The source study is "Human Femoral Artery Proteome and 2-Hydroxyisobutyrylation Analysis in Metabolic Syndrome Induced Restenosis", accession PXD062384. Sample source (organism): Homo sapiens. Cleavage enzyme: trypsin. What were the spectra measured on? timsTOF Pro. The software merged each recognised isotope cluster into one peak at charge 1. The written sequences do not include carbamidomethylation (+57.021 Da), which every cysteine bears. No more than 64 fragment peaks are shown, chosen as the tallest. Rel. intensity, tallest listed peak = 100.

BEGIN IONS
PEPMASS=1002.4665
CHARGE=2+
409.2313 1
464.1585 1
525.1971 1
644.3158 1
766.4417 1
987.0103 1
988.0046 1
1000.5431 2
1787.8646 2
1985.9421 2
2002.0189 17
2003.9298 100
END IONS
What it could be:
1. SEDAGGAEGETPHMLLRPH [60%]
Neutral mass: 2002.918 Da
Peak annotations:
409.2313 y(3)
766.4417 y(6)
1000.5431 y(8)
1787.8646 y(17)
2003.9298 precursor